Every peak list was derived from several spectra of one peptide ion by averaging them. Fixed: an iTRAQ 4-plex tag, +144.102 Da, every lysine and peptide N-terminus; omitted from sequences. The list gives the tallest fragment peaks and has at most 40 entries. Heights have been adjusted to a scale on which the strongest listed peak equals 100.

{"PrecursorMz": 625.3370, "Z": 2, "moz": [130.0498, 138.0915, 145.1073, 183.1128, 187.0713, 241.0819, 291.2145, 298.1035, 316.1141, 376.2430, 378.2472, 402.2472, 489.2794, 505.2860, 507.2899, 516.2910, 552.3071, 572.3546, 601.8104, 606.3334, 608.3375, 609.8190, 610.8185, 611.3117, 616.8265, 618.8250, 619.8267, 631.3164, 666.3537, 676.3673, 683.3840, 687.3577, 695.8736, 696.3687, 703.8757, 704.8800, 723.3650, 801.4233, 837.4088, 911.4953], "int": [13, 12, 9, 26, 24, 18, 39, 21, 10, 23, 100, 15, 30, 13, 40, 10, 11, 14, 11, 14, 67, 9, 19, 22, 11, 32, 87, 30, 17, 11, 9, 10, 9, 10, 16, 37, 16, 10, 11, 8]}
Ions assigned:
  291.2145 y1
  378.2472 y2
  552.3071 y4
  666.3537 y5
  616.8265 precursor-NH3++
  145.1073 whole tag
Putative peptide: YYINSSSK (confidence 99%)
PTMs: only the fixed ones
Chemical formula: C51[13C]6H88N12[15N]2O17
Order not shown by the fragments: Y1-I3

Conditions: This one is from Plasmodium falciparum. The fragmentation method was HCD.